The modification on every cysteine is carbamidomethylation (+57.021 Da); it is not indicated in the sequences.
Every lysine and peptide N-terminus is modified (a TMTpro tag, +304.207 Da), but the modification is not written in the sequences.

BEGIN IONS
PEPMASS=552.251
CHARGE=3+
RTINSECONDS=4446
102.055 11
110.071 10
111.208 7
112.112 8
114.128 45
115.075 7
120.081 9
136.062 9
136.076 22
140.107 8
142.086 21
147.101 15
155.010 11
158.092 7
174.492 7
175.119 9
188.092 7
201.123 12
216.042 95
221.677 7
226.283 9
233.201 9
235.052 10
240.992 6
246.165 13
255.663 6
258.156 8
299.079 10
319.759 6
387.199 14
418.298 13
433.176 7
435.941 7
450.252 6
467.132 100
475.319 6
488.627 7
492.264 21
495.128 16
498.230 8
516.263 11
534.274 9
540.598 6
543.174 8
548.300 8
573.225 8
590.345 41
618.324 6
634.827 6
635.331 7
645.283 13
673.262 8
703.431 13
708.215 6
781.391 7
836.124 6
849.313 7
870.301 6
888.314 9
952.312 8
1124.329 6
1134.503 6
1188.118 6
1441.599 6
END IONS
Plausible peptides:
1) LGDLY(ph)EEEM(ox)R	0.90
Modified residues: phosphorylation on Y5 and oxidation on M9
Formula: C61[13C]7H109N14[15N]2O27PS
Monoisotopic mass: 1653.7282 Da
Matched intensity: 32%
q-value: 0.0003
Source protein: Vimentin (VIM, P08670)
Location: 146-155
Protein's organism: Homo sapiens
Peak labels: 102.055 imm E, 136.076 imm Y, 158.092 y1-NH3, 175.119 y1, 216.042 imm Y(ph), 258.156 y2-CH4SO, 387.199 y3-CH4SO, 418.298 b1, 475.319 b2, 590.345 b3, 645.283 y5-CH4SO, 703.431 b4, 888.314 y6-CH4SO, 952.312 y6

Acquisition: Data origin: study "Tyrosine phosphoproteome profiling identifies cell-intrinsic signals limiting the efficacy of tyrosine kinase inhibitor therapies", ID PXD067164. The sample derives from Homo sapiens. Sample conditions: material: cultured cancer cells; medium: RPMI-1640 with 10% FBS; extract: phosphotyrosine peptide immunoprecipitation then Fe-NTA enrichment. The digesting enzyme was trypsin. Spectra were recorded on Orbitrap Exploris 480 using HCD fragmentation.